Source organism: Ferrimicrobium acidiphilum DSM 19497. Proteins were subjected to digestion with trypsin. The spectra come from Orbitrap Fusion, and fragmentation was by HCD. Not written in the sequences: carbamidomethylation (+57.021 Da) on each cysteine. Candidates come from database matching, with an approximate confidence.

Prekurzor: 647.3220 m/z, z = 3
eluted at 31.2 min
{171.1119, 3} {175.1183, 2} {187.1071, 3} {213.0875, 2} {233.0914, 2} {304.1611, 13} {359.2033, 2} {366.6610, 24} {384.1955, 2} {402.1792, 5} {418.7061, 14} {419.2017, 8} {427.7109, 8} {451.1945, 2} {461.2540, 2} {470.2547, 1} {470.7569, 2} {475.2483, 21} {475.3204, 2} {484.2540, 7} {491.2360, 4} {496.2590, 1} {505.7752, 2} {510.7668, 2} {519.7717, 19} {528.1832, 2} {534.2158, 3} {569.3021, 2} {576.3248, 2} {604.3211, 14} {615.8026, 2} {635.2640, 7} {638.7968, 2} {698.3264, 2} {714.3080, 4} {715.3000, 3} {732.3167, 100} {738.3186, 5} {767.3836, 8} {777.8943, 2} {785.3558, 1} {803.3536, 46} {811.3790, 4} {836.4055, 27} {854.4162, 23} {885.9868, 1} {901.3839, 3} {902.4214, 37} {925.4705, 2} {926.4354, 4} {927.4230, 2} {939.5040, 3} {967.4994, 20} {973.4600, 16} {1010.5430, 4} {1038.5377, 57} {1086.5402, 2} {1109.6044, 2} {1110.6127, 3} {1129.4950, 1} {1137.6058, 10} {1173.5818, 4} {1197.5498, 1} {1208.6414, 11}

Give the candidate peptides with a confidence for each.
* RGYNIYSLAVAPTDDER (confident)

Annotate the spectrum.
171.1119 int(AV), 175.1183 y1, 304.1611 y2, 366.6610 y6++, 384.1955 b6++, 402.1792 y7++, 418.7061 b7-H2O++, 419.2017 b7-NH3++, 427.7109 b7++, 475.2483 b8-H2O++, 484.2540 b8++, 491.2360 b4, 510.7668 b9-H2O++, 519.7717 b9++, 534.2158 y4, 569.3021 b10++, 576.3248 a5, 604.3211 b5, 635.2640 y5, 714.3080 y6-H2O, 732.3167 y6, 767.3836 b6, 803.3536 y7, 836.4055 b7-H2O, 854.4162 b7, 902.4214 y8, 939.5040 a8, 967.4994 b8, 973.4600 y9, 1010.5430 a9, 1038.5377 b9, 1086.5402 y10, 1109.6044 a10, 1110.6127 a10 13C, 1137.6058 b10, 1173.5818 y11, 1208.6414 b11

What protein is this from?
Acetolactate synthase small subunit (ilvH, A0A0D8FWZ6), residues 46 to 62.

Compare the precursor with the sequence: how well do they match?
The theoretical value, m/z 647.3218, yields a relative error of +0.3 ppm.

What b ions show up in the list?
b4, b5, b6, b7, b8, b9, b10 and b11.